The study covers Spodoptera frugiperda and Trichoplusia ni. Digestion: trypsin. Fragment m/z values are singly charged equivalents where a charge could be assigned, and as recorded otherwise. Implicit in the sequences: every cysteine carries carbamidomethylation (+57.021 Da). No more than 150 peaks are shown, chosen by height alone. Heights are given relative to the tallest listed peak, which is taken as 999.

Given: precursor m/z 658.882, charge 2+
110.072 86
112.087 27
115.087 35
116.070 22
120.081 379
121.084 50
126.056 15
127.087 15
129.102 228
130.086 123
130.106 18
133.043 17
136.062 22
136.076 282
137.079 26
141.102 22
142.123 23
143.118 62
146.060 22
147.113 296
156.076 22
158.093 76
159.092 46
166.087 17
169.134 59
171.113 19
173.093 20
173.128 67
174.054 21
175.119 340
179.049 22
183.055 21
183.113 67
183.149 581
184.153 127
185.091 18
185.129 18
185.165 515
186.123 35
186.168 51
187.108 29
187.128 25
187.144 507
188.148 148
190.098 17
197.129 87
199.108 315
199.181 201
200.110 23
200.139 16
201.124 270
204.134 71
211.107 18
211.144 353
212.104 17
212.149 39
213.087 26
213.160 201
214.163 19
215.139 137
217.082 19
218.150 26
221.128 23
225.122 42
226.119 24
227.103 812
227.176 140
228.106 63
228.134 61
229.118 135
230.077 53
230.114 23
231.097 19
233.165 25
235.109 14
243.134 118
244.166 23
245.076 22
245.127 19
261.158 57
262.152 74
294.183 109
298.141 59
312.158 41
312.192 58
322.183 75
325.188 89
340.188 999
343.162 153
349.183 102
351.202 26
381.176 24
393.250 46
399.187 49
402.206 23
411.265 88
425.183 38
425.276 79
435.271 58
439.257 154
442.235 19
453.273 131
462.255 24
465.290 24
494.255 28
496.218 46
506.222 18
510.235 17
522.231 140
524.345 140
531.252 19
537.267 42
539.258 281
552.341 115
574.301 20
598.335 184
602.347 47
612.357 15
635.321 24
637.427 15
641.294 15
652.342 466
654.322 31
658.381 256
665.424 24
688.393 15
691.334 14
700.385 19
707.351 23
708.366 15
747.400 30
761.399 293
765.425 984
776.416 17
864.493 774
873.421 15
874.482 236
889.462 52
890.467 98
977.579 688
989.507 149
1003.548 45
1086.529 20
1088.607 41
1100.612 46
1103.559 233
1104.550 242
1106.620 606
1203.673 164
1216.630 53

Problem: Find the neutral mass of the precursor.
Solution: The neutral mass is 1315.749 Da, from (m/z − 1.00728) × 2.

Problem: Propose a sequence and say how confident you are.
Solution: LPELVLLW(kyn)SSR (90%)

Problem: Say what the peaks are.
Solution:
| m/z | ion |
|---|---|
| 175.119 | y1 |
| 262.152 | y2 |
| 349.183 | y3 |
| 539.258 | y4 |
| 652.342 | y5 |
| 765.425 | y6 |
| 864.493 | y7 |
| 977.579 | y8 |
| 1106.620 | y9 |
| 1203.673 | y10 |
| 602.347 | y10++ |
| 211.144 | b2 |
| 340.188 | b3 |
| 453.273 | b4 |
| 552.341 | b5 |
| 665.424 | b6 |
| 158.093 | y1-NH3 |
| 245.127 | y2-NH3 |
| 522.231 | y4-NH3 |
| 635.321 | y5-NH3 |
| 1088.607 | y9-H2O |
| 183.149 | a2 |
| 312.192 | a3 |
| 425.276 | a4 |
| 524.345 | a5 |
| 637.427 | a6 |
| 185.165 | LV-CO internal |
| 199.108 | PE-CO internal |
| 199.181 | LL-CO internal |
| 213.160 | LV internal |
| 215.139 | EL-CO internal |
| 225.122 | EL-H2O internal |
| 227.103 | PE internal |
| 227.176 | LL internal |
| 243.134 | EL internal |
| 439.257 | PELV internal |
| 112.087 | Imm-R-NH3 |
| 159.092 | Imm-W |
| 184.153 | a2 M+1 |
| 186.168 | LV-CO internal M+1 |
| 200.110 | PE-CO internal M+1 |
| 212.149 | b2 M+1 |
| 214.163 | LV internal M+1 |
| 228.106 | PE internal M+1 |

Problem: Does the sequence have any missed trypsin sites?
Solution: No.

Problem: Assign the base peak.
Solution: The peak at m/z 340.188 belongs to b3, i.e. the first 3 residues (LPE), charge 1+.